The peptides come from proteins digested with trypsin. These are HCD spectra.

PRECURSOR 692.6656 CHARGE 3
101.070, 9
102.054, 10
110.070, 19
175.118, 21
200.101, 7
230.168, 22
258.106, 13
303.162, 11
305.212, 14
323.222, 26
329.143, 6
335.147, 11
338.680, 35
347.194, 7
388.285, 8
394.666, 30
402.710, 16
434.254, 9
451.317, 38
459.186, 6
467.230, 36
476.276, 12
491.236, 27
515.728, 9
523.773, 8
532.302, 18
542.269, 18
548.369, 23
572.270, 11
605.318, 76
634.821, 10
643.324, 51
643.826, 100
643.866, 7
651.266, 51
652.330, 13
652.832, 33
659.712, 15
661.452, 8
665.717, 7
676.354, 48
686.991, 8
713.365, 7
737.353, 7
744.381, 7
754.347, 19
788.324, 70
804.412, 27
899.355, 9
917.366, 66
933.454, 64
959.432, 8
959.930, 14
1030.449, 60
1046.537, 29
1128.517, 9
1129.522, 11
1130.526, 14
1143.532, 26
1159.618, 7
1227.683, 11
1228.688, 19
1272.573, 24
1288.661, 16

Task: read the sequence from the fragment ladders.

The precursor has m/z 692.6656 and charge 3+, which gives a neutral mass of 2074.975 Da.

y series, read from the C-terminus, beginning at water plus a proton (19.018):
y1 175.118: +156.100 = R
y2 335.147: +160.029 = C(+57.02)
y(n) 491.236: +156.089 = possibly R, or G + V
y(n) 651.266: +160.030 = C(+57.02)
y(n) 788.324: +137.058 = H
y(n) 917.366: +129.042 = E
y(n) 1030.449: +113.083 = L/I
y(n) 1143.532: +113.083 = L/I
y(n) 1272.573: +129.041 = E
Gap between the last y ion and the whole peptide (MH+): 803.41 = an unassigned stretch

b series, reading in from the N-terminus, initial value a proton (1.007):
b(n) 476.276: +475.269 = possibly G + N, after taking off the terminal +304.21
b(n) 605.318: +129.042 = E
b(n) 676.354: +71.036 = A
b(n) 804.412: +128.058 = Q
b(n) 933.454: +129.042 = E
b(n) 1046.537: +113.083 = L/I
b(n) 1159.618: +113.081 = L/I
b(n) 1288.661: +129.043 = E

These singly charged ions give only part of the sequence: <gap 475.269>EAQELLEHC[Carbamidomethyl]<gap 156.089>C[Carbamidomethyl]R. Leu and Ile weigh the same, so both are written L.

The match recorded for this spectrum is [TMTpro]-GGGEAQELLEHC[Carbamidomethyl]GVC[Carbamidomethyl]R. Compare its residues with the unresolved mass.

[TMTpro]-GGG weighs 475.272, for the gap of 475.269.
GV weighs 156.090, for the gap of 156.089.
Whole peptide: calculated 2074.985 Da, measured 2074.975.

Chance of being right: 0.99
Fragment matches: 175.118 [y(1)], 335.147 [y(2)], 491.236 [y(4)], 651.266 [y(5)], 788.324 [y(6)], 394.666 [y(6)^2], 917.366 [y(7)], 459.186 [y(7)^2], 1030.449 [y(8)], 515.728 [y(8)^2], 1143.532 [y(9)], 572.270 [y(9)^2], 1272.573 [y(10)], 476.276 [b(3)], 605.318 [b(4)], 676.354 [b(5)], 804.412 [b(6)], 933.454 [b(7)], 1046.537 [b(8)], 1159.618 [b(9)], 1288.661 [b(10)], 713.365 [b(11)^2], 899.355 [y(7)-H2O], 686.991 [precursor-NH3^3], 200.101 [AQ internal], 258.106 [QE internal], 329.143 [EAQ internal], 101.070 [Imm-Q], 102.054 [Imm-E], 110.070 [Imm-H], 305.212 [intact tag]